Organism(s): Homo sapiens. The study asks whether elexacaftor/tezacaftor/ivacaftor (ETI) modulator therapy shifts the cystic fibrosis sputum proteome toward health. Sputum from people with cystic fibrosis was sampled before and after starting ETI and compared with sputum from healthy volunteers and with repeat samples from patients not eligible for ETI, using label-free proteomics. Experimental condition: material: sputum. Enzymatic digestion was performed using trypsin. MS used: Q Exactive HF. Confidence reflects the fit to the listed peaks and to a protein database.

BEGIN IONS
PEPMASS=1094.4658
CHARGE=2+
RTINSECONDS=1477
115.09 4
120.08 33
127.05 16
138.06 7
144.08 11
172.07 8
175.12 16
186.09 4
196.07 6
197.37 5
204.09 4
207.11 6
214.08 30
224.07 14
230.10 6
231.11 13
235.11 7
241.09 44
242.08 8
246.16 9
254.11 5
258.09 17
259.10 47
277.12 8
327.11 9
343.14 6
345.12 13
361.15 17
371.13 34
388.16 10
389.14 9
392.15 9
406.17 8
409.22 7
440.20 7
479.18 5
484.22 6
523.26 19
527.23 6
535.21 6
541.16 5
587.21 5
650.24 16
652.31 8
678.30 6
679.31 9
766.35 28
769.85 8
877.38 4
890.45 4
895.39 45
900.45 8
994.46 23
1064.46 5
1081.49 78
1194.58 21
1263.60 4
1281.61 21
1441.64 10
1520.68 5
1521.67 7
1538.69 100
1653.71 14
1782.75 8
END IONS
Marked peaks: immonium F (120.08); a1 (144.08); b1 (172.07); y1 (175.12); internal-SF-CO (207.11); internal-PC(cam)-CO (230.10); a2 (231.11); internal-SF (235.11); b2-H2O (241.09); b2-NH3 (242.08); y2 (246.16); internal-PC(cam) (258.09); b2 (259.10); internal-FE (277.12); internal-PC(cam)S-H2O (327.11); internal-PC(cam)S (345.12); b3-H2O (388.16); b3-NH3 (389.14); internal-FED (392.15); b3 (406.17); y3 (409.22); internal-SFED (479.18); y4 (523.26); b4 (535.21); b5 (650.24); y5 (652.31); y6 (766.35); y13²⁺ (769.85); y7-H2O (877.38); y7 (895.39); y8 (994.46); y9-NH3 (1064.46); y9 (1081.49); y10 (1194.58); y11-H2O (1263.60); y11 (1281.61); y12 (1441.64); y13-H2O (1520.68); y13-NH3 (1521.67); y13 (1538.69); y14 (1653.71); y15 (1782.75)
Interpretation: (cam)-NSFEDPC(cam)SLSVENENYAR (confidence 0.90)
Modified residues: carbamidomethylation on the N-terminus and carbamidomethylation on C7 | Monoisotopic mass: 2186.9175 Da | Error: -0.2 ppm | Matched intensity: 78% | Protein match: Mucin-5B (MUC5B, Q9HC84) | Location: 602-619 | Organism: Homo sapiens | Measured neutral mass: 2186.917 Da